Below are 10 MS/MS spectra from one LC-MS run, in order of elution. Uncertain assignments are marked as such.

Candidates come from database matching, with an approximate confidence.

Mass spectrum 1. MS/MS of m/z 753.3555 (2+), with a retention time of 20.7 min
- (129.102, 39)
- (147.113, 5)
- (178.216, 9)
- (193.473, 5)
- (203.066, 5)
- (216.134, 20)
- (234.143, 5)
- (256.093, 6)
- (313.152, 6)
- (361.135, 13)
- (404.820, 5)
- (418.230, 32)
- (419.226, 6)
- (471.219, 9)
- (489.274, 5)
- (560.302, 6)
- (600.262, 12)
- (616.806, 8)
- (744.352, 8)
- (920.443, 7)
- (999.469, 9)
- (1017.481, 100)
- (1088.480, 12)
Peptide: ASDSKPGSSEAAPSSK
Estimated confidence: 0.99
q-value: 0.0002 | From protein: Brain acid soluble protein 1 (BASP1, P80723) | Measured neutral mass: 1504.696 Da
Peak annotations: 129.102 = y_1-H2O, 147.113 = y_1, 203.066 = internal-SD, 216.134 = y_2-H2O, 234.143 = y_2, 256.093 = b_3-H2O, 361.135 = b_4, 418.230 = y_4, 471.219 = b_5-H2O, 489.274 = y_5, 560.302 = y_6, 616.806 = y_13²⁺, 744.352 = precursor-H2O²⁺, 920.443 = y_10, 999.469 = y_11-H2O, 1017.481 = y_11, 1088.480 = b_12

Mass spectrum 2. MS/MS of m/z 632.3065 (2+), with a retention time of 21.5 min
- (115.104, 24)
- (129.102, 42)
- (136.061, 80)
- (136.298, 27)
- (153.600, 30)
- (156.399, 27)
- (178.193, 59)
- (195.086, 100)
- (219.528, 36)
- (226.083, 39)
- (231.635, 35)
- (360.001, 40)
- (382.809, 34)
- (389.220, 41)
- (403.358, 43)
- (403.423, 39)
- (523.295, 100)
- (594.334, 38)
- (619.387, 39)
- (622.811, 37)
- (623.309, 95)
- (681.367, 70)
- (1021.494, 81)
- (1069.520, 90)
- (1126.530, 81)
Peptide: HGSSVDSAPPPGR
Estimated confidence: 0.90
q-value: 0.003 | From protein: NLR family member X1 (NLRX1, Q86UT6) | Measured neutral mass: 1262.598 Da
Peak annotations: 195.086 = b_2, 523.295 = y_5, 594.334 = y_6, 623.309 = precursor-H2O²⁺, 681.367 = y_7, 1069.520 = y_11, 1126.530 = y_12

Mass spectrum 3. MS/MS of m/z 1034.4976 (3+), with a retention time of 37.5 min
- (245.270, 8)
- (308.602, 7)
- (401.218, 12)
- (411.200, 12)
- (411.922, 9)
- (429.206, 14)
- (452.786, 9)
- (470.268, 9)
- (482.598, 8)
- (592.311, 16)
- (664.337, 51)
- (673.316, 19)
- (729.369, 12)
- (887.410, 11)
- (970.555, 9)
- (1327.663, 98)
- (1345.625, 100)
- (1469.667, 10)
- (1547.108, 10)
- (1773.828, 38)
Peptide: YLYPYEC[Carbamidomethyl]EKRGLSNPNELQAAIDSNR via the M+1 peak
Estimated confidence: 0.50
Measured neutral mass: 3100.471 Da (M+1 peak)
Peak annotations: 429.206 = y_8-NH3²⁺, 664.337 = y_12²⁺, 887.410 = b_14²⁺, 1327.663 = y_12, 1773.828 = b_14

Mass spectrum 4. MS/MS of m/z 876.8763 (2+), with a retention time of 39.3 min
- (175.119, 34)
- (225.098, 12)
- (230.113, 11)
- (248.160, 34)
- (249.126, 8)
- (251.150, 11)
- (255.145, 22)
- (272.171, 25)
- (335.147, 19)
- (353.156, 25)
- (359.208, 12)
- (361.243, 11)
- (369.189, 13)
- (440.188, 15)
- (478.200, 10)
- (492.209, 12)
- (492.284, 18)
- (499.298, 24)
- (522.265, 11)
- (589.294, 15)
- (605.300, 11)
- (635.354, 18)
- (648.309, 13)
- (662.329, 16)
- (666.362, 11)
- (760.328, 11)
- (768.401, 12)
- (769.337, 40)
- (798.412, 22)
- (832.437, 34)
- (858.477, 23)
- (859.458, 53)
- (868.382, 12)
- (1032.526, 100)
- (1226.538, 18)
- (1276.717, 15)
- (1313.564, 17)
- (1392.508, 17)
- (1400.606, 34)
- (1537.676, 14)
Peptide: SQHSSGN[Deamidated]GNDFEMITK
Estimated confidence: 0.70
Close rivals: SQHSSGNGN[Deamidated]DFEMITK (prob. 0.20)
These differ only in where the modification sits.
From protein: Translocation protein SEC62 (SEC62, Q99442) | Measured neutral mass: 1751.738 Da
Peak annotations, assuming the first: 248.160 = y_2, 335.147 = b_3-H2O, 353.156 = b_3, 361.243 = y_3, 440.188 = b_4, 492.284 = y_4, 760.328 = y_14-H2O²⁺, 768.401 = y_6, 769.337 = y_14²⁺, 1226.538 = y_11, 1313.564 = y_12, 1392.508 = b_13, 1400.606 = y_13

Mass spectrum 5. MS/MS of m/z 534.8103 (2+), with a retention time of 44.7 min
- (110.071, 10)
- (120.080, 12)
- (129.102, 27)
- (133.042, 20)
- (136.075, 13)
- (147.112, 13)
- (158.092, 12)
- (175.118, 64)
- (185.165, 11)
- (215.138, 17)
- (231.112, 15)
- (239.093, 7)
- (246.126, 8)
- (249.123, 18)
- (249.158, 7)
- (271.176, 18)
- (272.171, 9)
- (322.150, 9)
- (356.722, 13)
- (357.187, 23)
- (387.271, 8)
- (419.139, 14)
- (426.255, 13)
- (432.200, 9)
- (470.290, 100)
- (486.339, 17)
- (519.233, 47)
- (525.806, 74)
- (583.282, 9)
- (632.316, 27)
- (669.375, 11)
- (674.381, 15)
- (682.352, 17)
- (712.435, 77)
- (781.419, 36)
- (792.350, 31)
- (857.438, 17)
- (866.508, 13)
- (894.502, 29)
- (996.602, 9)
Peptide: EARPEVVLR
Estimated confidence: 0.99
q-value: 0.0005 | From protein: Cadherin-3 (CDH3, P22223) | Measured neutral mass: 1067.606 Da
Peak annotations: 158.092 = y_1-NH3, 175.118 = y_1, 271.176 = y_2-NH3, 356.722 = y_6²⁺, 357.187 = b_3, 387.271 = y_3, 426.255 = y_7-NH3²⁺, 470.290 = y_8²⁺, 486.339 = y_4, 525.806 = precursor-H2O²⁺, 583.282 = b_5, 682.352 = b_6, 712.435 = y_6, 781.419 = b_7, 866.508 = a_8, 894.502 = b_8

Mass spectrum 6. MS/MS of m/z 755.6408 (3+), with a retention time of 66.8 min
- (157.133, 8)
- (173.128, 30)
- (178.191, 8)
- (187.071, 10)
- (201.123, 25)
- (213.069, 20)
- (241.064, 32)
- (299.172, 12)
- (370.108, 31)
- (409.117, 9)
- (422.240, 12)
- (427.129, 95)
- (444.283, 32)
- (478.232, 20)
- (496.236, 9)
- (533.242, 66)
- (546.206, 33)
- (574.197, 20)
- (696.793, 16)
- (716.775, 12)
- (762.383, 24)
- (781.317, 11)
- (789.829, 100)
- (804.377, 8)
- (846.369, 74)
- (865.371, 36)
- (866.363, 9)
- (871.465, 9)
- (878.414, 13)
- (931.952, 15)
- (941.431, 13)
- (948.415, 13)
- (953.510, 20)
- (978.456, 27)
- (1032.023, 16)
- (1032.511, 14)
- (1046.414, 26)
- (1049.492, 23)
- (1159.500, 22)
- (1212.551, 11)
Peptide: C[Pyro-carbamidomethyl]PEGFLGEYC[Carbamidomethyl]QHRDPC[Carbamidomethyl]EK
Estimated confidence: 0.75
Measured neutral mass: 2263.901 Da
Peak annotations: 187.071 = internal-EG, 213.069 = a_2, 241.064 = b_2, 370.108 = b_3, 409.117 = b_4-H2O, 427.129 = b_4, 533.242 = y_4, 546.206 = a_5, 574.197 = b_5, 696.793 = y_10²⁺, 781.317 = y_12-NH3²⁺, 789.829 = y_12²⁺, 804.377 = y_6, 846.369 = y_13²⁺, 941.431 = y_7, 948.415 = y_15²⁺

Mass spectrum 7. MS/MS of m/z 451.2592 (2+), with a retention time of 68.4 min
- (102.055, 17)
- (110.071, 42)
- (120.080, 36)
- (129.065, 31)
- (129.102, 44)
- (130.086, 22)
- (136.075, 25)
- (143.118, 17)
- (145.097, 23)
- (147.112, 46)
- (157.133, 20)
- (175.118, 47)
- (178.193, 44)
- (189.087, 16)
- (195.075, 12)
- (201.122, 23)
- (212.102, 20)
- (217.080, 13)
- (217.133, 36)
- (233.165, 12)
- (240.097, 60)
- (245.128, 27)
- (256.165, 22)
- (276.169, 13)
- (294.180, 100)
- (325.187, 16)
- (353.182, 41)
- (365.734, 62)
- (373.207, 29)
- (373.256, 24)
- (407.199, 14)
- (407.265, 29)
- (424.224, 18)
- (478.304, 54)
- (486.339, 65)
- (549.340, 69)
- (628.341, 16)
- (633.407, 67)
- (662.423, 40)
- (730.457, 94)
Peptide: [Glu->pyro-Glu]-EQLAAIFK
Estimated confidence: 0.75
Measured neutral mass: 900.504 Da
Peak annotations: 102.055 = imm E, 120.080 = imm F, 129.102 = y_1-H2O, 130.086 = y_1-NH3, 147.112 = y_1, 212.102 = a_2, 240.097 = b_2, 256.165 = internal-LAA, 276.169 = y_2-H2O, 294.180 = y_2, 325.187 = a_3, 353.182 = b_3, 407.199 = b_4-NH3, 407.265 = y_3, 424.224 = b_4, 478.304 = y_4, 549.340 = y_5, 662.423 = y_6

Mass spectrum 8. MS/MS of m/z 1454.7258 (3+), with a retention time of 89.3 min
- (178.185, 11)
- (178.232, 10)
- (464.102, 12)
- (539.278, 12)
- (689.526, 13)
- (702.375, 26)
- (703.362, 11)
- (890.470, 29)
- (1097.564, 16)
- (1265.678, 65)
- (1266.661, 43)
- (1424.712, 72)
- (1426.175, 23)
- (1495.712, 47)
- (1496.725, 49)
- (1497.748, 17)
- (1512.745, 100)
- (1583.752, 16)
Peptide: FNLDLSTVTQAFLKNSGELEATSAFLASGQRADGYPIWSR via the M+1 peak
Estimated confidence: 0.15
Close rivals: FNLDLSTVTQAFLKN[Deamidated]SGELEATSAFLASGQRADGYPIWSR (prob. 0.15); FN[Deamidated]LDLSTVTQAFLKNSGELEATSAFLASGQRADGYPIWSR (prob. 0.10); QTRPVQSWLC[Carbamidomethyl]DPDAMEQGETPLTM[Oxidation]LQSQVPNIVKALHK (prob. 0.10)
Measured neutral mass: 4361.156 Da (M+1 peak)
Peak annotations, assuming the first: 703.362 = y_12²⁺, 890.470 = b_8, 1512.745 = y_28²⁺

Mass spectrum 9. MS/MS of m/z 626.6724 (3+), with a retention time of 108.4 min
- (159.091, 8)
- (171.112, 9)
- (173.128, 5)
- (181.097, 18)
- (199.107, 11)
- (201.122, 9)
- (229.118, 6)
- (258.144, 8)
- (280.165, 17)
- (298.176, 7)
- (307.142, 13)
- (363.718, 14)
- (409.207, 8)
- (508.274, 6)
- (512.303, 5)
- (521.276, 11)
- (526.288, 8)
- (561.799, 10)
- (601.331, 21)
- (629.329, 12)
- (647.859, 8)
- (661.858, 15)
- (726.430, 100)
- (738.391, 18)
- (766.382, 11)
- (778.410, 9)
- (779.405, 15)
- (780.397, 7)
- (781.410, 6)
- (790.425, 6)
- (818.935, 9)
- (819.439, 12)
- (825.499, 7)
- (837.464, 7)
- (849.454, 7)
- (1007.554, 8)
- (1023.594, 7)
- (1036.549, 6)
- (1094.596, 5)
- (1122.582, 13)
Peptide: AGLGSGLSLS[Formyl]GLVHPELSR
Estimated confidence: 0.35
Measured neutral mass: 1876.995 Da
Peak annotations: 258.144 = internal-LGS, 561.799 = y_10²⁺, 601.331 = y_5, 661.858 = y_12²⁺, 738.391 = y_6, 790.425 = y_15²⁺, 818.935 = y_16²⁺, 819.439 = y_7-H2O, 837.464 = y_7, 1007.554 = y_9, 1122.582 = y_10

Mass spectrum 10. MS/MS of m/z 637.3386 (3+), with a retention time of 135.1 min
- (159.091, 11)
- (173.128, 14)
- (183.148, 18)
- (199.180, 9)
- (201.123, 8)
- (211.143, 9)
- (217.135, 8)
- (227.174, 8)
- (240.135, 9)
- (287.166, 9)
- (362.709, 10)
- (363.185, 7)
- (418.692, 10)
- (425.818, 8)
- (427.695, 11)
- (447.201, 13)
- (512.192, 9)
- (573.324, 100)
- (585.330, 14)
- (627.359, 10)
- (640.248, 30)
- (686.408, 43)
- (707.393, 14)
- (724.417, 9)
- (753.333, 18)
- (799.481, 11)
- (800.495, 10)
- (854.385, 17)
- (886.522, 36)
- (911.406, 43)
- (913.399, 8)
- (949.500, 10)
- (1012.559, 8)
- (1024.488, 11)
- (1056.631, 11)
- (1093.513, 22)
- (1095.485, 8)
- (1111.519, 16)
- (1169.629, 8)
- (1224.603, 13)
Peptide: C[Pyro-carbamidomethyl]RPDQLTGLSLLPLSEK
Estimated confidence: 0.70
Measured neutral mass: 1908.994 Da
Peak annotations: 173.128 = internal-LS-CO, 183.148 = internal-LP-CO, 199.180 = internal-LL-CO, 201.123 = internal-LS, 211.143 = internal-LP, 227.174 = internal-LL, 287.166 = y_5²⁺, 363.185 = y_3, 418.692 = b_7-H2O²⁺, 427.695 = b_7²⁺, 447.201 = b_8-H2O²⁺, 512.192 = b_4, 573.324 = y_5, 640.248 = b_5, 686.408 = y_6, 753.333 = b_6, 854.385 = b_7, 886.522 = y_8, 911.406 = b_8, 1024.488 = b_9, 1056.631 = y_10, 1093.513 = b_10-H2O, 1111.519 = b_10, 1224.603 = b_11

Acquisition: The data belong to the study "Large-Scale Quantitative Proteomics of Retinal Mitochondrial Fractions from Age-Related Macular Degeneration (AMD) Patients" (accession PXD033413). The biological source of the sample is Homo sapiens. The sample: material: retinal pigment epithelium, organelle-enriched fraction; clinical group: no AMD (Minnesota Grading System stage 1). Proteins were subjected to digestion with trypsin. Spectra from Orbitrap Fusion Lumos.